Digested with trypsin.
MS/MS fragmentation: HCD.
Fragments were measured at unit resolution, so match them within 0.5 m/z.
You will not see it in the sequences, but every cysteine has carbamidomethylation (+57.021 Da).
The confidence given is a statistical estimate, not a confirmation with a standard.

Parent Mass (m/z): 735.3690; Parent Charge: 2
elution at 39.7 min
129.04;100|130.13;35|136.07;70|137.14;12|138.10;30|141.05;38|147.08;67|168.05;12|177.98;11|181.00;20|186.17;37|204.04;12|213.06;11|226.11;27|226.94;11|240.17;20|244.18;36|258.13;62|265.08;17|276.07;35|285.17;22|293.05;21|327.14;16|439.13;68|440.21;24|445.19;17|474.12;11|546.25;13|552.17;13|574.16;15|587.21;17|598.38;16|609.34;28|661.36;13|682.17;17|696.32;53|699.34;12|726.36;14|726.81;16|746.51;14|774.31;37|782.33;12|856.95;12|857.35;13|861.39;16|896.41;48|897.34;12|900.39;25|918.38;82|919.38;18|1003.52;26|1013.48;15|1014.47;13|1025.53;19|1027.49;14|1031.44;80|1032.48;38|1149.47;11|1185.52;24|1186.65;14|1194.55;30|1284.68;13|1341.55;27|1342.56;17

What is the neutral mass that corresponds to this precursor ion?
(m/z − 1.00728) × 2 = 1468.723 Da.

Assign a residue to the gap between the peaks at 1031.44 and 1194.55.
The observed gap, 163.11, agrees with the residue mass of tyrosine (Y), 163.06.

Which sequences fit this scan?
KGVCESISGIYEK
Probability: 0.99

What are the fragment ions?
y1-H2O = 129.04, imm. Y = 136.07, y1 = 147.08, b2-H2O = 168.05, b2 = 186.17, y2-H2O = 258.13, y2 = 276.07, b3 = 285.17, y3 = 439.13, y3 isotope = 440.21, b4 = 445.19, a5 = 546.25, y4 = 552.17, b5 = 574.16, y5 = 609.34, b6 = 661.36, y6 = 696.32, p-H2O++ = 726.36, b7 = 774.31, b8 = 861.39, y8 = 896.41, y8 isotope = 897.34, b9-H2O = 900.39, b9 = 918.38, b9 isotope = 919.38, b10-H2O = 1013.48, y9 = 1025.53, b10 = 1031.44, b10 isotope = 1032.48, y10 = 1185.52, y10 isotope = 1186.65, b11 = 1194.55, y11 = 1284.68, y12 = 1341.55, y12 isotope = 1342.56

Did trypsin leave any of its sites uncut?
Number missed: 1, directly after K1.